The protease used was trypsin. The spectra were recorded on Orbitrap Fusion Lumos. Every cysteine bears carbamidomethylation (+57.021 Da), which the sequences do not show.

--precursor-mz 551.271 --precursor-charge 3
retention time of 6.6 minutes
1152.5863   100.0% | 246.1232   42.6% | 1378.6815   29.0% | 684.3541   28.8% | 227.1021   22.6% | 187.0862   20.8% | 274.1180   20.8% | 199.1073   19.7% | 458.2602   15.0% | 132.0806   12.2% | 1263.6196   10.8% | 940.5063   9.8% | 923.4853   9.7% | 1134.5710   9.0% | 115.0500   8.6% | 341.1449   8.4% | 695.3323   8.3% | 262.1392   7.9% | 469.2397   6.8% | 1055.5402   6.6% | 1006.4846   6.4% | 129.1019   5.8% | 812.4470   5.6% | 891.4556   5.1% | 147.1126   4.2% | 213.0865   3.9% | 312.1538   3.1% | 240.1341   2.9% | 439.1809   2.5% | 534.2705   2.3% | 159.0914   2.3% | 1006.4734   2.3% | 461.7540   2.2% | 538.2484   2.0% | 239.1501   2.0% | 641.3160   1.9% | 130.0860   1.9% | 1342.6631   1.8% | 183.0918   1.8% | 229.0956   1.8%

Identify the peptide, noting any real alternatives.
SWPEPDQKPEPVDK 99%

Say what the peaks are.
129.1019  y1-18
130.0860  y1-17
147.1126  y1
159.0914  imm. W
199.1073  int PE-28
213.0865  int PD
227.1021  int PE
246.1232  a2
262.1392  y2
274.1180  b2
312.1538  int PVD
341.1449  int PDQ
439.1809  int PEPD
458.2602  y4
461.7540  y8-18(2+)
469.2397  int PDQK
538.2484  int PEPVD
641.3160  y11(2+)
684.3541  y6
695.3323  int PEPDQK
812.4470  y7
923.4853  y8-17
940.5063  y8
1055.5402  y9
1134.5710  y10-18
1152.5863  y10
1263.6196  y11-18
1378.6815  y12

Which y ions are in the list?
y1, y2, y4, y6, y7, y8, y9, y10, y11 and y12.

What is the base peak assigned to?
The signal at m/z 1152.5863 corresponds to y10, namely the last 10 residues (PDQKPEPVDK), charge 1+.